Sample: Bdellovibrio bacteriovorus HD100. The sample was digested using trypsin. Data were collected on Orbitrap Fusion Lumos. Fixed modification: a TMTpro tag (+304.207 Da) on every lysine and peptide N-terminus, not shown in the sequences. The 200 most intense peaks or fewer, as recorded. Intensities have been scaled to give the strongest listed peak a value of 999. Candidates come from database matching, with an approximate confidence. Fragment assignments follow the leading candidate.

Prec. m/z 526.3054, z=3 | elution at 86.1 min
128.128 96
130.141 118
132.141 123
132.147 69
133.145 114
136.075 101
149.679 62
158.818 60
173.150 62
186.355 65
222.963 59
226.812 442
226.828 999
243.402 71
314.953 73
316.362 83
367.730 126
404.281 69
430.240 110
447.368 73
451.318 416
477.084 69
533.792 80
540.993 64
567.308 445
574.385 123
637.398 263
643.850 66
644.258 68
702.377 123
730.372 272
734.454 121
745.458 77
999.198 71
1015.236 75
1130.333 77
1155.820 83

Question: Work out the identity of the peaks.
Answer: 451.318 y1 +K, 637.398 y2 +W, 734.454 y3 +P, 367.730 y3++, 567.308 b2 +FD, 730.372 b3 +Y, 702.377 a3, 136.075 immonium Y, 128.128 tag reporter, 130.141 tag reporter, 132.141 tag reporter, 132.147 tag reporter, 133.145 tag reporter

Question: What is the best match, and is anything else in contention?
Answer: FDYLPWK (0.95)

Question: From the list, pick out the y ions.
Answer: y1, y2 and y3.

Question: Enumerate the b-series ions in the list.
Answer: b2 and b3.